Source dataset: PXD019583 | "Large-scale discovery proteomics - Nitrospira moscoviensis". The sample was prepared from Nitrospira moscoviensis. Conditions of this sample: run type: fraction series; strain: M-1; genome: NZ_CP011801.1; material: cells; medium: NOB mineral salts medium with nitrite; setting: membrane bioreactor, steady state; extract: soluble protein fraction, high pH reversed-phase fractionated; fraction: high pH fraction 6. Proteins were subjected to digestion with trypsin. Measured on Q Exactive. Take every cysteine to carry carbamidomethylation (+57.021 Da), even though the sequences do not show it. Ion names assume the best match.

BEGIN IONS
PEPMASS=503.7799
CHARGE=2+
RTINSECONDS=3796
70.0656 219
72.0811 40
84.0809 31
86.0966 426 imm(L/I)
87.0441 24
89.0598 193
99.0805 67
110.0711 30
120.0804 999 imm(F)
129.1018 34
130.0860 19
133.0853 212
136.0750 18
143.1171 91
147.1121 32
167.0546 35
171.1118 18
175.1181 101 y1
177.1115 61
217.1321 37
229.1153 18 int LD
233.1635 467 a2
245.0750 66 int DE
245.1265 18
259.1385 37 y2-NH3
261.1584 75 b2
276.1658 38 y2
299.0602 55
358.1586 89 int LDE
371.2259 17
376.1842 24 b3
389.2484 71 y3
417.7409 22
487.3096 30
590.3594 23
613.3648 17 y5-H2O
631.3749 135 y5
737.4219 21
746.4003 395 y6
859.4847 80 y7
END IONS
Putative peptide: FLDELITR
Reliability: 0.99
Elemental formula: C46H75N11O14 | Theoretical neutral mass: 1005.5495 Da | Mass error: -4.2 ppm | Intensity explained: 69% | Bond coverage: 6 of 7 | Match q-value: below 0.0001 | Protein: peptidylprolyl isomerase (NITMOv2_4628, A0A0K2GJH1) | Location: 73-80 | Protein's organism: Nitrospira moscoviensis | Residues the ladder does not order: E4-L5